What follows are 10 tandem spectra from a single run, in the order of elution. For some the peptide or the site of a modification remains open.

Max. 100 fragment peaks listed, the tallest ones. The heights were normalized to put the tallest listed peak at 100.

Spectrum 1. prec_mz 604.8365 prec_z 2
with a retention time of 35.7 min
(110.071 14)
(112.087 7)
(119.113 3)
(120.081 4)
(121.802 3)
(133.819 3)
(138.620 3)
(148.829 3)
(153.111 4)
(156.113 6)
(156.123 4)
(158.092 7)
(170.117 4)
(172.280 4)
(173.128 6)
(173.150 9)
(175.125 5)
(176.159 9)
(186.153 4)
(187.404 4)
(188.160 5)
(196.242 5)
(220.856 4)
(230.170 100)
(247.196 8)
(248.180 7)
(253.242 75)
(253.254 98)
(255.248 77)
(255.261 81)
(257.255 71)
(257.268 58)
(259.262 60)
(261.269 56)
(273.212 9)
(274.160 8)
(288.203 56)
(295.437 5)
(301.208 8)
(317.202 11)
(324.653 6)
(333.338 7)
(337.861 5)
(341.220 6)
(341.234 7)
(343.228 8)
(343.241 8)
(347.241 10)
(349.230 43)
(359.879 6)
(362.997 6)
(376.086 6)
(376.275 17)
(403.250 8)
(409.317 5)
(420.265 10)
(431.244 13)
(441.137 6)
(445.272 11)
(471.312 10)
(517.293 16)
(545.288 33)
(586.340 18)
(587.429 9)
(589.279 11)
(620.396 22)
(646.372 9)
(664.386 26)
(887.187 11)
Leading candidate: [TMT6plex]-SNNNSSK[TMT6plex] 70%
Fragment matches: {"376.275": "y1 +K[TMT6plex]", "664.386": "y4 +NSS", "317.202": "b1 +[TMT6plex]-S", "431.244": "b2 +N", "545.288": "b3 +N", "646.372": "y4-H2O", "403.250": "a2", "517.293": "a3", "230.170": "whole tag"}

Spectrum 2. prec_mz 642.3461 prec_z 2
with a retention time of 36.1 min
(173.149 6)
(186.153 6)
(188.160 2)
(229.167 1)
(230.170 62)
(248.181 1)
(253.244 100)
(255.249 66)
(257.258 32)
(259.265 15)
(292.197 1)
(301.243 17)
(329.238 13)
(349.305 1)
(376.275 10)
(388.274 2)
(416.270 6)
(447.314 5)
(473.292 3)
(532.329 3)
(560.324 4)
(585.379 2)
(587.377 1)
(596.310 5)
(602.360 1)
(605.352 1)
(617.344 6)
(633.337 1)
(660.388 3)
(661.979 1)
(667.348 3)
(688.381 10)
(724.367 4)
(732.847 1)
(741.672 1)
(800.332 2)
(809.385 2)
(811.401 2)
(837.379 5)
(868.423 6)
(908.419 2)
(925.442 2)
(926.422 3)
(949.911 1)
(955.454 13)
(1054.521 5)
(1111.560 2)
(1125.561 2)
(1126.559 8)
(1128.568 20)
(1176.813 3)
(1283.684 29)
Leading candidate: [+229.1629]-VSGSGAC[+45.9877]AK[+229.1629] 90%
Fragment matches: {"376.275": "y1 +K[+229.1629]", "447.314": "y2 +A", "596.310": "y3 +C[+45.9877]", "667.348": "y4 +A", "724.367": "y5 +G", "811.401": "y6 +S", "868.423": "y7 +G", "955.454": "y8 +S", "329.238": "b1 +[+229.1629]-V", "416.270": "b2 +S", "473.292": "b3 +G", "560.324": "b4 +S", "617.344": "b5 +G", "688.381": "b6 +A", "837.379": "b7 +C[+45.9877]", "908.419": "b8 +A", "301.243": "a1", "388.274": "a2", "532.329": "a4", "660.388": "a6", "809.385": "a7", "633.337": "prec-H2O^2", "1283.684": "prec", "230.170": "whole tag"}

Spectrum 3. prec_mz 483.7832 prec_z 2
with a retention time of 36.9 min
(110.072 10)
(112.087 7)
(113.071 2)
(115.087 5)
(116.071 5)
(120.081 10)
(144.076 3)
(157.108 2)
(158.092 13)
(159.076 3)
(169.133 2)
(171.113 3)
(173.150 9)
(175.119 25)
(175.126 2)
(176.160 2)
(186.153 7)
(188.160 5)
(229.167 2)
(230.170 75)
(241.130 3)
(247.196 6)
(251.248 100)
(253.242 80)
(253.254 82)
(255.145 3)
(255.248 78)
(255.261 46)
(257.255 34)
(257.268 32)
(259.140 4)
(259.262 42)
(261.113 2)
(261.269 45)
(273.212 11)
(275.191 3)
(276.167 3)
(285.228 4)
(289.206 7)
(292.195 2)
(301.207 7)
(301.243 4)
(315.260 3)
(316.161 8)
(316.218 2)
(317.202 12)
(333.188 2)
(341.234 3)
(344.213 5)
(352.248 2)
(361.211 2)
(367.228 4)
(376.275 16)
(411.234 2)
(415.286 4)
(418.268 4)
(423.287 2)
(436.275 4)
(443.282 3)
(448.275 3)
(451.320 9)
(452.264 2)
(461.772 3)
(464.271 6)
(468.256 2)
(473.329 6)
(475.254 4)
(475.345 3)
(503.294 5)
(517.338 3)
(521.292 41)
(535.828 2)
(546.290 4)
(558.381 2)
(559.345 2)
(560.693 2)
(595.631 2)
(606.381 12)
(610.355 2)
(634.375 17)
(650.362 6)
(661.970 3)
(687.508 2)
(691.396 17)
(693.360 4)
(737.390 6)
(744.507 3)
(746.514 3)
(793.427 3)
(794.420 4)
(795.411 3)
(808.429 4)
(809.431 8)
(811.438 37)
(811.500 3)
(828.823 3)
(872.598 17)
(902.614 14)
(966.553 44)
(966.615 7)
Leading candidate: [TMT6plex]-SFGLGTR 99%
Matched intensity: 27%
Protein match: leucine--tRNA ligase (KIW84_054755, A0A9D5AIW8)
Protein positions: 611-617
Fragment matches: {"175.119": "y1 +R", "276.167": "y2 +T", "333.188": "y3 +G", "503.294": "y5 +GL", "650.362": "y6 +F", "317.202": "b1 +[TMT6plex]-S", "464.271": "b2 +F", "521.292": "b3 +G", "634.375": "b4 +L", "691.396": "b5 +G", "157.108": "y1-H2O", "158.092": "y1-NH3", "259.140": "y2-NH3", "316.161": "y3-NH3", "289.206": "a1", "436.275": "a2", "606.381": "a4", "966.553": "prec", "112.087": "imm. R-NH3", "120.081": "imm. F", "230.170": "whole tag"}

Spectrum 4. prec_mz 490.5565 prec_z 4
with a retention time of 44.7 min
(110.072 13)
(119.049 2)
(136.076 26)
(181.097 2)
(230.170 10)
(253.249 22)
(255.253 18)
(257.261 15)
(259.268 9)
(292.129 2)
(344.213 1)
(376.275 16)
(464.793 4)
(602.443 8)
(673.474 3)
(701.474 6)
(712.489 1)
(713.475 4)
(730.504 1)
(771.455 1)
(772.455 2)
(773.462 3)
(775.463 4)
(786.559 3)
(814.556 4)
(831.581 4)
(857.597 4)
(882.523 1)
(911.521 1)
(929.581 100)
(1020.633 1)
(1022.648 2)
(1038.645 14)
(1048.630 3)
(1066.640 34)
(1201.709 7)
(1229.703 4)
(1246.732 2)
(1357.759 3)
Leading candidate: [TMT6plex]-NK[TMT6plex]LDHYQILK[TMT6plex] 99%
Matched intensity: 72%
Fragment matches: {"376.275": "y1 +K[TMT6plex]", "602.443": "y3 +IL", "730.504": "y4 +Q", "344.213": "b1 +[TMT6plex]-N", "701.474": "b2 +K[TMT6plex]", "814.556": "b3 +L", "929.581": "b4 +D", "1066.640": "b5 +H", "1229.703": "b6 +Y", "1357.759": "b7 +Q", "712.489": "y4-H2O", "713.475": "y4-NH3", "1048.630": "b5-H2O", "673.474": "a2", "786.559": "a3", "1038.645": "a5", "1201.709": "a6", "292.129": "int(YQ)", "110.072": "imm. H", "136.076": "imm. Y", "230.170": "whole tag"}

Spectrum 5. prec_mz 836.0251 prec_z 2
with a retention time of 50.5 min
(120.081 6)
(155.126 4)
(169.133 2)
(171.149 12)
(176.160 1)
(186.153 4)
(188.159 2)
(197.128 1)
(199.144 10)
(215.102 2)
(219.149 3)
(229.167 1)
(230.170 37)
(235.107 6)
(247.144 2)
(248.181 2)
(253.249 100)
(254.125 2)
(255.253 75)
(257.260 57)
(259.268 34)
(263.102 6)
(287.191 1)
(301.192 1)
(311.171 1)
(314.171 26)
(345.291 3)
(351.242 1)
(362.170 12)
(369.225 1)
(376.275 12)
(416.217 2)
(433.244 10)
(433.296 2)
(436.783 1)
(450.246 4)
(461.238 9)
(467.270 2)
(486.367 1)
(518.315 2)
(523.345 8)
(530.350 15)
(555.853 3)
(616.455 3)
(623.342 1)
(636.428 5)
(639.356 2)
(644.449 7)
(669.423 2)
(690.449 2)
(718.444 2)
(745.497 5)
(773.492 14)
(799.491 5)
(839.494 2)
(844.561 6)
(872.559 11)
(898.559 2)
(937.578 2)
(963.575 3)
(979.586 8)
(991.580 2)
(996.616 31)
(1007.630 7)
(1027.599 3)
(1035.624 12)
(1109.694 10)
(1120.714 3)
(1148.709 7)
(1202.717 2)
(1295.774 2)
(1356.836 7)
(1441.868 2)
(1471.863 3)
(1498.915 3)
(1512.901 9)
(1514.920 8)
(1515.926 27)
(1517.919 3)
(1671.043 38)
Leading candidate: [TMT6plex]-GK[TMT6plex]EVYLFK[TMT6plex] 90%
Matched intensity: 26%
Fragment matches: {"376.275": "y1 +K[TMT6plex]", "523.345": "y2 +F", "636.428": "y3 +L", "799.491": "y4 +Y", "898.559": "y5 +V", "1027.599": "y6 +E", "287.191": "b1 +[TMT6plex]-G", "644.449": "b2 +K[TMT6plex]", "773.492": "b3 +E", "872.559": "b4 +V", "436.783": "b4^2", "1035.624": "b5 +Y", "518.315": "b5^2", "1148.709": "b6 +L", "1295.774": "b7 +F", "616.455": "a2", "745.497": "a3", "844.561": "a4", "1007.630": "a5", "1120.714": "a6", "1671.043": "prec", "120.081": "imm. F", "230.170": "whole tag"}

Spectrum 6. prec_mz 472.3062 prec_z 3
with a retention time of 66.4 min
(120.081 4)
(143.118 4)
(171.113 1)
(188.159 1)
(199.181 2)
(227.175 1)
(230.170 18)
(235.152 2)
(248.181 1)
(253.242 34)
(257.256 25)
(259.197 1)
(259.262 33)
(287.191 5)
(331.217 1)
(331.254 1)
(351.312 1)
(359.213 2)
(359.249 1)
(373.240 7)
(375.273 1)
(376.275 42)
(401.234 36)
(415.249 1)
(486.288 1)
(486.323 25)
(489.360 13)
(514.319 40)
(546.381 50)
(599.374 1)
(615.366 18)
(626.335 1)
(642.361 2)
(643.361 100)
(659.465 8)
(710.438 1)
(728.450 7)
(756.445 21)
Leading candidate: [TMT6plex]-GNLELLGLK[TMT6plex] 99%
Matched intensity: 78%
Fragment matches: {"376.275": "y1 +K[TMT6plex]", "489.360": "y2 +L", "546.381": "y3 +G", "659.465": "y4 +L", "287.191": "b1 +[TMT6plex]-G", "401.234": "b2 +N", "514.319": "b3 +L", "643.361": "b4 +E", "756.445": "b5 +L", "359.249": "y1-NH3", "626.335": "b4-NH3", "259.197": "a1", "373.240": "a2", "486.323": "a3", "615.366": "a4", "728.450": "a5", "143.118": "int(LG-CO)", "171.113": "int(LG)", "199.181": "int(LL-CO)", "227.175": "int(LL)", "230.170": "whole tag"}

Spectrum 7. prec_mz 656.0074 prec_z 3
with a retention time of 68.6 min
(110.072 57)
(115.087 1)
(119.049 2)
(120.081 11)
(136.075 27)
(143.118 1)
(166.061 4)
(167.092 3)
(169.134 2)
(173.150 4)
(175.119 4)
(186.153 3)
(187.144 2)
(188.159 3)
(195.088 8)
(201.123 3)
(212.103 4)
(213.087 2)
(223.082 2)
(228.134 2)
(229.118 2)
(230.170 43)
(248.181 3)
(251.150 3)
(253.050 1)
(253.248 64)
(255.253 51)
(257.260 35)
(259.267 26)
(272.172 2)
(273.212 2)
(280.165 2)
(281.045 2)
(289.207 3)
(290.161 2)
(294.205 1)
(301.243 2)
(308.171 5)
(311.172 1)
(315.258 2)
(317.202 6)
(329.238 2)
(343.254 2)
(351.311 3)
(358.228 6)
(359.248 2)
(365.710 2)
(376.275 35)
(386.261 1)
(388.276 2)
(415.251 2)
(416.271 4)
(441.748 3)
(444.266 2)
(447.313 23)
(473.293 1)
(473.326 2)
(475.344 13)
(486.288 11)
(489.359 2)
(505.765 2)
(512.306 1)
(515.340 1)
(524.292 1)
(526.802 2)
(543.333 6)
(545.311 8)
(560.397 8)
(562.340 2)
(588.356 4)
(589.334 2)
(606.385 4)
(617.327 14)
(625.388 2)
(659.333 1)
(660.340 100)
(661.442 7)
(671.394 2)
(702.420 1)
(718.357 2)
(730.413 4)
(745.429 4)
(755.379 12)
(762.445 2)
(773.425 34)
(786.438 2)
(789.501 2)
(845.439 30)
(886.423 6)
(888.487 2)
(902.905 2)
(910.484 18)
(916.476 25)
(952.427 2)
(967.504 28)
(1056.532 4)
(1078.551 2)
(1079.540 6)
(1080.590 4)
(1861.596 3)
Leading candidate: [+229.1629]-SVEDIHGLMC[+45.9877]MVK[+229.1629] 90%
Protein match: Eukaryotic translation initiation factor 3 subunit A (KIW84_031807, A0A9D4XU20)
Protein positions: 253-265
Fragment matches: {"376.275": "y1 +K[+229.1629]", "475.344": "y2 +V", "606.385": "y3 +M", "755.379": "y4 +C[+45.9877]", "886.423": "y5 +M", "1056.532": "y7 +GL", "317.202": "b1 +[+229.1629]-S", "416.271": "b2 +V", "545.311": "b3 +E", "660.340": "b4 +D", "773.425": "b5 +I", "910.484": "b6 +H", "967.504": "b7 +G", "1080.590": "b8 +L", "359.248": "y1-NH3", "289.207": "a1", "388.276": "a2", "745.429": "a5", "308.171": "int(IHG)", "110.072": "imm. H", "230.170": "whole tag"}
Likely also present: [TMT6plex]-QQMIDAYVQTLAK[TMT6plex] (3+), giving y2 447.313, b2 486.288, y3 560.397, b3 617.327, y4 661.442, b4 730.413, y5 789.501, b5 845.439, b6 916.476, b7 1079.540

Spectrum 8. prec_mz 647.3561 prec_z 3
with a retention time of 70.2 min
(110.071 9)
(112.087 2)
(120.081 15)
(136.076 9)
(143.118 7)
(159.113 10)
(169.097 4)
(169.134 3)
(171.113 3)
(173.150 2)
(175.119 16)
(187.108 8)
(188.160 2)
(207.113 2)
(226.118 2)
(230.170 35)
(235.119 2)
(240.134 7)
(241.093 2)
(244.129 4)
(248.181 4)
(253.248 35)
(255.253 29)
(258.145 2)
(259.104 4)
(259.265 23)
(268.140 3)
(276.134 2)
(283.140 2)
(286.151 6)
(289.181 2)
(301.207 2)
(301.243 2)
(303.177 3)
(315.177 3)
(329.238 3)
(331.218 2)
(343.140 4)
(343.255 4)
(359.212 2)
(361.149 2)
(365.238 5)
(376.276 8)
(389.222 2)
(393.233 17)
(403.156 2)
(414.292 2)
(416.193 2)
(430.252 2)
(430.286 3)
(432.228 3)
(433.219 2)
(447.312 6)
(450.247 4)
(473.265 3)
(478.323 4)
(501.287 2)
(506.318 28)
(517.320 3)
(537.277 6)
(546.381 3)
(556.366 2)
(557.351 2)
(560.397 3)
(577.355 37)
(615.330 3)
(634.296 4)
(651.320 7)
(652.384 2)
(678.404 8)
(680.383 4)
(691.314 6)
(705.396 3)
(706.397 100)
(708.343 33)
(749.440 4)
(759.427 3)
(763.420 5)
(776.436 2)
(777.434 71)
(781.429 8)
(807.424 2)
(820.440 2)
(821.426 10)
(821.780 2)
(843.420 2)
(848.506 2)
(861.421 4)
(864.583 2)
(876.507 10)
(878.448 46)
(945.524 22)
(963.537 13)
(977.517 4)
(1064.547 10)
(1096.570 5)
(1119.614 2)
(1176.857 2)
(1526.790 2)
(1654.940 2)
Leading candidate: [TMT6plex]-YLAEAVSVGLGNSFQR 99%
Matched intensity: 71%
Protein match: Ubiquinone biosynthesis protein (KIW84_040665, A0A9D4X631)
Protein positions: 281-296
Fragment matches: {"175.119": "y1 +R", "303.177": "y2 +Q", "450.247": "y3 +F", "537.277": "y4 +S", "651.320": "y5 +N", "708.343": "y6 +G", "821.426": "y7 +L", "878.448": "y8 +G", "977.517": "y9 +V", "1064.547": "y10 +S", "393.233": "b1 +[TMT6plex]-Y", "506.318": "b2 +L", "577.355": "b3 +A", "706.397": "b4 +E", "777.434": "b5 +A", "876.507": "b6 +V", "963.537": "b7 +S", "286.151": "y2-NH3", "433.219": "y3-NH3", "634.296": "y5-NH3", "691.314": "y6-NH3", "861.421": "y8-NH3", "759.427": "b5-H2O", "945.524": "b7-H2O", "365.238": "a1", "478.323": "a2", "678.404": "a4", "749.440": "a5", "848.506": "a6", "143.118": "int(AV-CO)", "159.113": "int(VS-CO)", "169.097": "int(VS-H2O)", "171.113": "int(AV)", "187.108": "int(VS)", "226.118": "int(SVG-H2O)", "240.134": "int(AVS-H2O)", "241.093": "int(GNS-H2O)", "244.129": "int(SVG)", "258.145": "int(AVS)", "259.104": "int(GNS)", "276.134": "int(FQ)", "112.087": "imm. R-NH3", "120.081": "imm. F", "136.076": "imm. Y", "230.170": "whole tag"}

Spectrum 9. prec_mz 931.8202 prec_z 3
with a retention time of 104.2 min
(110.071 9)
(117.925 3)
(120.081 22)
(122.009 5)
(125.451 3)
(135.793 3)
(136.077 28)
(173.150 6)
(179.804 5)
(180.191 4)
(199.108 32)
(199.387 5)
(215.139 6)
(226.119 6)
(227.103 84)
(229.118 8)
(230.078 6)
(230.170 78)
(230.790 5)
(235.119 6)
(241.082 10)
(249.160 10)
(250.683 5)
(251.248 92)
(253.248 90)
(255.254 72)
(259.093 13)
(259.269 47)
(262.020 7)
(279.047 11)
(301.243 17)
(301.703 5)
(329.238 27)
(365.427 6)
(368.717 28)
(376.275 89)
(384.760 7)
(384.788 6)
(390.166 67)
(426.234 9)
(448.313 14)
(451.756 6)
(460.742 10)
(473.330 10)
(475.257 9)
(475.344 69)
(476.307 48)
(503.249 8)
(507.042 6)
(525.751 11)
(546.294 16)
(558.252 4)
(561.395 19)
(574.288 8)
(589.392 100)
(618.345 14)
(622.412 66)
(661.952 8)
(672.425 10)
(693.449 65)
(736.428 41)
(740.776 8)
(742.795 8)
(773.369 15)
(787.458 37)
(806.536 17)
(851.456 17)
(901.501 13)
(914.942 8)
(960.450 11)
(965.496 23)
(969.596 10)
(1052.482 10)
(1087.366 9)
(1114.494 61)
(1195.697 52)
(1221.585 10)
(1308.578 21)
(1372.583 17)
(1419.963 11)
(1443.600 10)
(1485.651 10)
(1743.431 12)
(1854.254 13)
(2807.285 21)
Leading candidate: [+229.1629]-VFIM[+15.9949]DNC[+45.9877]EELIPEYLAFVK[+229.1629] 90%
Protein match: Histidine kinase/HSP90-like ATPase domain-containing protein (KIW84_054678, A0A9D5AIS4)
Protein positions: 339-357
Fragment matches: {"376.275": "y1 +K[+229.1629]", "475.344": "y2 +V", "622.412": "y3 +F", "693.449": "y4 +A", "806.536": "y5 +L", "969.596": "y6 +Y", "1195.697": "y8 +PE", "329.238": "b1 +[+229.1629]-V", "476.307": "b2 +F", "589.392": "b3 +I", "736.428": "b4 +M[+15.9949]", "851.456": "b5 +D", "965.496": "b6 +N", "1114.494": "b7 +C[+45.9877]", "1372.583": "b9 +EE", "1485.651": "b10 +L", "672.425": "b4-CH4SO", "787.458": "b5-CH4SO", "901.501": "b6-CH4SO", "1308.578": "b9-CH4SO", "301.243": "a1", "448.313": "a2", "561.395": "a3", "199.108": "int(PE-CO)", "227.103": "int(PE)", "230.078": "int(DN)", "241.082": "int(EE-H2O)", "259.093": "int(EE)", "279.047": "int(C[+45.9877]E)", "390.166": "int(PEY)", "503.249": "int(IPEY)", "574.288": "int(PEYLA)", "120.081": "imm. F", "136.077": "imm. Y", "230.170": "whole tag"}

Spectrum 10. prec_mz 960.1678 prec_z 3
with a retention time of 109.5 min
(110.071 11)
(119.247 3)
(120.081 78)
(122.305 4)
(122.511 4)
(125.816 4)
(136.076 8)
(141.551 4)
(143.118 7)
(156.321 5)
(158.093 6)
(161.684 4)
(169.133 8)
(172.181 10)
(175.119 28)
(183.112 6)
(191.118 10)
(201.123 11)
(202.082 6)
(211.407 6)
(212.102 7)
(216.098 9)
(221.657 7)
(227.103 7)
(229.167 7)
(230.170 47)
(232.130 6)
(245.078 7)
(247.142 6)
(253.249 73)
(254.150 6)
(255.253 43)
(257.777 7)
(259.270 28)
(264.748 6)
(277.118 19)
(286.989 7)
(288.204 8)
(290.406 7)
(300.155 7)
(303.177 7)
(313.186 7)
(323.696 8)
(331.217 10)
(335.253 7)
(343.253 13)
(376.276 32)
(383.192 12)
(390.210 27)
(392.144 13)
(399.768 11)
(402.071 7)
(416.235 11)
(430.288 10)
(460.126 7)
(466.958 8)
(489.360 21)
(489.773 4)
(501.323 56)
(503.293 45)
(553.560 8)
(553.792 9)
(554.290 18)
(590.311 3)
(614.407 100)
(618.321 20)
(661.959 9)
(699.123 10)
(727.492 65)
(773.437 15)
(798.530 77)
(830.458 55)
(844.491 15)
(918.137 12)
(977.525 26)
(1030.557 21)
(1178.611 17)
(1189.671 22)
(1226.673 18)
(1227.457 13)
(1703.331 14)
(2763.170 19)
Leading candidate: [+229.1629]-TVALLAFEDISNC[+45.9877]PVGELLDISQR 90%
Protein match: Glucose-induced degradation complex subunit (KIW84_015492, A0A9D5BQH2)
Protein positions: 160-183
Fragment matches: {"175.119": "y1 +R", "303.177": "y2 +Q", "390.210": "y3 +S", "503.293": "y4 +I", "618.321": "y5 +D", "844.491": "y7 +LL", "1030.557": "y9 +GE", "1226.673": "y11 +PV", "331.217": "b1 +[+229.1629]-T", "430.288": "b2 +V", "501.323": "b3 +A", "614.407": "b4 +L", "727.492": "b5 +L", "798.530": "b6 +A", "1189.671": "b9 +FED", "158.093": "y1-NH3", "183.112": "int(IS-H2O)", "201.123": "int(IS)", "202.082": "int(SN)", "216.098": "int(SQ)", "245.078": "int(ED)", "254.150": "int(PVG)", "277.118": "int(FE)", "300.155": "int(GEL)", "383.192": "int(PVGE)", "392.144": "int(FED)", "120.081": "imm. F", "230.170": "whole tag"}

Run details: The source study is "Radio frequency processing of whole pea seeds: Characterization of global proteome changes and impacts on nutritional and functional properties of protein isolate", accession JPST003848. Species: Lathyrus oleraceus subsp. oleraceus. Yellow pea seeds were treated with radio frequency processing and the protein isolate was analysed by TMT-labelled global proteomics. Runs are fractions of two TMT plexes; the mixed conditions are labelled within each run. Experimental condition: material: seed protein isolate. Enzyme used for proteolysis: trypsin. The instrument in this experiment was Q Exactive.